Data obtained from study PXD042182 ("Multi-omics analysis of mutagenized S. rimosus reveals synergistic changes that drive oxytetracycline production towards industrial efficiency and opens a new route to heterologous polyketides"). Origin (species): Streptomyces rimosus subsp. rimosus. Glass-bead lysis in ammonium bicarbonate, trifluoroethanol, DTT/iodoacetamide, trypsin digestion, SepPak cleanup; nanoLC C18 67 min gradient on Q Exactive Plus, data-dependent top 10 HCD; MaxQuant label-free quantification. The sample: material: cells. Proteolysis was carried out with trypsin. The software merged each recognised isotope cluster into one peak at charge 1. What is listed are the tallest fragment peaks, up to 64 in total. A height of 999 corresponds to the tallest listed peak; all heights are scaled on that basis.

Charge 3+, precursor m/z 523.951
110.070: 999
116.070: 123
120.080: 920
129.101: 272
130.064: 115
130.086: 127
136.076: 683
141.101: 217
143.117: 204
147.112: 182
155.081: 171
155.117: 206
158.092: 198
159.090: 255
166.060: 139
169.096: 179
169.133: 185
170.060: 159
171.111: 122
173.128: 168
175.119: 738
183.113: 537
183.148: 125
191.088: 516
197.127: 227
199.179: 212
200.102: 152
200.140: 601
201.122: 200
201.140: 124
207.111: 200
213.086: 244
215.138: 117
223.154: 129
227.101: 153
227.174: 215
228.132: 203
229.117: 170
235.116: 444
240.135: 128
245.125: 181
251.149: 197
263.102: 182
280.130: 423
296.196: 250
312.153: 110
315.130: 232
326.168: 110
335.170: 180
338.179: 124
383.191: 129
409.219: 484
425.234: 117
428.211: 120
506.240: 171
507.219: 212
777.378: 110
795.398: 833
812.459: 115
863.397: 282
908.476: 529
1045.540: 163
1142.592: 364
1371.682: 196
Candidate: NLSIPHISTGDLFR
Confidence in the match: highly likely
Molecular formula: C70H112N20O21
Theoretical neutral mass: 1568.8311 Da
Intensity explained: 34%
Cleavages seen: 6 of 13
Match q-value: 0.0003
Taxon: Streptomyces rimosus
Residues whose order the peaks leave open: N1-L2, S3-I4, S8-F13
Ion assignments:
  110.07 immonium H
  120.08 immonium F
  158.09 y1-NH3
  175.12 y1
  200.14 a2
  228.13 b2
  338.18 int HIS
  777.38 y7-H2O
  795.40 y7
  908.48 y8
  1045.54 y9
  1142.59 y10